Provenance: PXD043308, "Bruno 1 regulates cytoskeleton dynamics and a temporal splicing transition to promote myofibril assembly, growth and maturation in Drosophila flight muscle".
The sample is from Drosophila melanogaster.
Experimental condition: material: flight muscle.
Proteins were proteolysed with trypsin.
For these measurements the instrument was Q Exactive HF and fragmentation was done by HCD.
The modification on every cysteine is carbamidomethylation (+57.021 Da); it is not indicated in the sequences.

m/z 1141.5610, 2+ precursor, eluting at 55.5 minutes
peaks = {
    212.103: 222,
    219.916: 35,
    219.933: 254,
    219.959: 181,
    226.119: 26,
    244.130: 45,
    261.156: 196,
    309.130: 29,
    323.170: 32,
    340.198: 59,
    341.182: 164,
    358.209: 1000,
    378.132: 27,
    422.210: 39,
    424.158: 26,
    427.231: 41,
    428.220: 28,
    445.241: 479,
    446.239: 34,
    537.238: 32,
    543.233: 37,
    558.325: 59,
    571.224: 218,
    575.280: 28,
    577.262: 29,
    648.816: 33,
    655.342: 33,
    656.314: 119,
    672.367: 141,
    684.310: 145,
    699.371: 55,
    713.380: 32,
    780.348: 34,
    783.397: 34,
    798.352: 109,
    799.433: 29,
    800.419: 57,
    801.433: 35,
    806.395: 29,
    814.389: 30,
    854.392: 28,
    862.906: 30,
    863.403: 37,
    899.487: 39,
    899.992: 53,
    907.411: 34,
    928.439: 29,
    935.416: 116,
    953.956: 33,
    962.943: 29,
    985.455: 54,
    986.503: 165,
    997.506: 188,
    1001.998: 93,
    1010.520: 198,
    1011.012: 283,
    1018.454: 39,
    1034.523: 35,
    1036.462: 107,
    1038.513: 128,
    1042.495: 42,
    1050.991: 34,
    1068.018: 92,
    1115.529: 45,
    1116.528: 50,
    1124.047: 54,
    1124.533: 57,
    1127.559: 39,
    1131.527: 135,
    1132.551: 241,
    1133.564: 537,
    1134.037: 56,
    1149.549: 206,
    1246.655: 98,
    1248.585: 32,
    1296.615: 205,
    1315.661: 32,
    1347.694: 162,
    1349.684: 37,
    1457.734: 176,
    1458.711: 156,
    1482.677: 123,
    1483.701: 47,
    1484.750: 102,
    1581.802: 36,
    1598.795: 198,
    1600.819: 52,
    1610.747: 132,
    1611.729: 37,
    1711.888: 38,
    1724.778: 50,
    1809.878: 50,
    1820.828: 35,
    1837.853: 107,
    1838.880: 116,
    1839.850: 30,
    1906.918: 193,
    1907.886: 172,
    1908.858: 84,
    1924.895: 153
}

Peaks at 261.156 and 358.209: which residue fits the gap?
gap=97.053; residue=proline (P); residue mass=97.053

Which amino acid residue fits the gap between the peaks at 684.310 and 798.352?
The gap is 114.042, which matches asparagine (N), residue mass 114.043.

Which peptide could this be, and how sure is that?
FN(+0.98)GGGHINHTIFWQNLSPNK (0.95)

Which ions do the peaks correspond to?
212.10 int. PN
244.13 y2-17
261.16 y2
309.13 int. GGGH
340.20 y3-18
341.18 y3-17
358.21 y3
427.23 y4-18
428.22 y4-17
445.24 y4
543.23 a6
558.33 y5
571.22 b6
575.28 b11^2+
648.82 b12^2+
655.34 y6-17
656.31 a7
672.37 y6
684.31 b7
780.35 b8-18
783.40 y7-17
798.35 b8
800.42 y7
854.39 b15-17^2+
862.91 b15^2+
863.40 b15^2+ M+1
907.41 a9
935.42 b9
953.96 b17-18^2+
962.94 b17^2+
986.50 y8
1002.00 y18-17^2+
1010.52 y18^2+
1018.45 b10-18
1036.46 b10
1068.02 y19^2+
1116.53 y9-17
1131.53 b11-18
1132.55 p-18^2+
1133.56 y9
1149.55 b11
1246.66 y10
1296.62 b12
1347.69 y11
1482.68 b13
1484.75 y12
1581.80 y13-17
1598.80 y13
1610.75 b14
1711.89 y14
1724.78 b15
1809.88 a16
1820.83 b16-17
1837.85 b16
1906.92 b17-18
1907.89 b17-17
1924.90 b17

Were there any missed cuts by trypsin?
No.

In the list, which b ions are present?
b6, b7, b8, b9, b10, b11, b12, b13, b14, b15, b16 and b17.

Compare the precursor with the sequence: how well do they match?
m/z calculated: 1141.5587. Resulting error: +2.0 ppm.

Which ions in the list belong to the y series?
y2, y3, y4, y5, y6, y7, y8, y9, y10, y11, y12, y13, y14, y18 and y19.